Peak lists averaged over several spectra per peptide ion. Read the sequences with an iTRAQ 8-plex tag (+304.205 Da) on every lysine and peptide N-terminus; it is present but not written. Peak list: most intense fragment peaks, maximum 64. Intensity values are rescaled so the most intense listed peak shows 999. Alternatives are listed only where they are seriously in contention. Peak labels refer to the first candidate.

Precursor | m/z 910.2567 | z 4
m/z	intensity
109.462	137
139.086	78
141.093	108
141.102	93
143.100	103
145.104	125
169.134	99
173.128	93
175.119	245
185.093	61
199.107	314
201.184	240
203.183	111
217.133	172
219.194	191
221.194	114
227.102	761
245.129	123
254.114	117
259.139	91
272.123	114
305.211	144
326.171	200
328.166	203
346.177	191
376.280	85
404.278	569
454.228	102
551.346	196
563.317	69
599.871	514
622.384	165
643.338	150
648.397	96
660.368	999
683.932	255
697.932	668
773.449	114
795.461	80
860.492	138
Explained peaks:
- 175.119: y1
- 185.093: int. PS
- 199.107: int. PE-28
- 217.133: int. PF-28
- 227.102: int. PE
- 245.129: int. PF
- 254.114: int. PSS-18
- 259.139: y2-17
- 272.123: int. PSS
- 305.211: tag ion
- 326.171: int. PEV
- 328.166: int. PFT-18
- 346.177: int. PFT
- 376.280: a1
- 404.278: b1
- 454.228: int. PEVQ
- 551.346: b2
- 563.317: y5
- 599.871: b6^2
- 622.384: b3
- 643.338: y6-17
- 648.397: b7^2
- 660.368: y6
- 697.932: b8^2
- 773.449: y7
- 860.492: y8
Best match: VFASGKPVPFTAESLAPEVQNSIPSSLTR (prob. 90%)
Modifications: only the fixed ones
Formula: C150[13C]14H265N41[15N]2O49
Residues the ladder does not order: S4-K6, P9-N21, S25-T28

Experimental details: The sample material stems from Arabidopsis thaliana. The experiment used HCD for fragmentation.